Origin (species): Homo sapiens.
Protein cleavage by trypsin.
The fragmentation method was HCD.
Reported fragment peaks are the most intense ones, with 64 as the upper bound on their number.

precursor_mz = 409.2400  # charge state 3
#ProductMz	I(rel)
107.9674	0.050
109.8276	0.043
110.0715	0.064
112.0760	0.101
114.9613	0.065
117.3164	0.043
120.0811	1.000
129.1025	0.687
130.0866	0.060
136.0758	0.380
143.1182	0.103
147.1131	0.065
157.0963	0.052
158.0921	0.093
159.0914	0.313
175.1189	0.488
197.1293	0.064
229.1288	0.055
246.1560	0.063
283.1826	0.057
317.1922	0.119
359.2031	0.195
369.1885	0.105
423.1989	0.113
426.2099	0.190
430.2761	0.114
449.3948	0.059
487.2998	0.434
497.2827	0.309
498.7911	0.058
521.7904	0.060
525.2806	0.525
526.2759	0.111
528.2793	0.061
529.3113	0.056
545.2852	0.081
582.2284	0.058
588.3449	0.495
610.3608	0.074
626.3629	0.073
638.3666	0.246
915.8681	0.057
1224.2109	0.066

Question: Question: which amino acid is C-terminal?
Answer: R, that is, arginine.

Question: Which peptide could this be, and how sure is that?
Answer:
- RPN[Deamidated]GVITGLAAR: 99%

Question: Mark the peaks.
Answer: 175.1189 (y1), 246.1560 (y2), 317.1922 (y3), 430.2761 (y4), 487.2998 (y5), 588.3449 (y6), 369.1885 (b3), 426.2099 (b4), 525.2806 (b5), 638.3666 (b6), 158.0921 (y1-17), 229.1288 (y2-17), 497.2827 (a5)

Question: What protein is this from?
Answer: UAP56-interacting factor (FYTTD1, Q96QD9), residues 97 to 108.

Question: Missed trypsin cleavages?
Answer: None present.

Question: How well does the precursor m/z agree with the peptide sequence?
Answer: A theoretical m/z of 409.2386 puts the error at +3.5 ppm.

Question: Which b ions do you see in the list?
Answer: b3, b4, b5 and b6.